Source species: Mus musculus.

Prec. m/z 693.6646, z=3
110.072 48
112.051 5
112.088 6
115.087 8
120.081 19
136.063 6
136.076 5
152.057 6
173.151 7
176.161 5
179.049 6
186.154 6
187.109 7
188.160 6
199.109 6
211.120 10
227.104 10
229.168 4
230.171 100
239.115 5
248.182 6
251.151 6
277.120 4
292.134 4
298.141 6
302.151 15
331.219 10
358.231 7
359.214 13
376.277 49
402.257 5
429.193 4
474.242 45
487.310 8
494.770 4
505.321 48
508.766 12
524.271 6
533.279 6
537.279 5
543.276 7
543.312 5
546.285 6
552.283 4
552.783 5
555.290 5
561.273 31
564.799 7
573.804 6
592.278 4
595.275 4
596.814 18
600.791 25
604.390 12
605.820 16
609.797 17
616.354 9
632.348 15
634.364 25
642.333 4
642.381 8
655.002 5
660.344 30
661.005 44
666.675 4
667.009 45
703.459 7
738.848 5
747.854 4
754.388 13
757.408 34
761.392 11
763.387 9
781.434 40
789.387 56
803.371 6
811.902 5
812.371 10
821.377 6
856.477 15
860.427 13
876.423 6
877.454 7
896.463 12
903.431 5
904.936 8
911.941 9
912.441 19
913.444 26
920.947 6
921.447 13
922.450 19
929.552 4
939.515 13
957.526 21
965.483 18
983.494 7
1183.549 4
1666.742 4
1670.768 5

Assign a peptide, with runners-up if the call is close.
(+229.16)-EDSVEARS(+79.97)DFEEK(+229.16) (99%)

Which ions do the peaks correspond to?
* 112.088 = imm R-17
* 120.081 = imm F
* 187.109 = internal SV
* 230.171 = whole tag
* 277.120 = internal FE
* 331.219 = a1
* 359.214 = b1
* 376.277 = y1
* 474.242 = b2
* 487.310 = y2-18
* 505.321 = y2
* 508.766 = b7^2
* 533.279 = a3
* 561.273 = b3
* 596.814 = y8-98^2
* 600.791 = b9-98^2
* 616.354 = y3-18
* 632.348 = a4
* 634.364 = y3
* 642.333 = b4-18
* 660.344 = b4
* 661.005 = prec-98^3
* 738.848 = b11-98^2
* 754.388 = y11-98^2
* 761.392 = a5
* 781.434 = y4
* 789.387 = b5
* 803.371 = y11^2
* 811.902 = y12-98^2
* 860.427 = b6
* 896.463 = y5
* 965.483 = y6-98

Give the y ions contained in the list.
y1, y2, y3, y4, y5 and y11.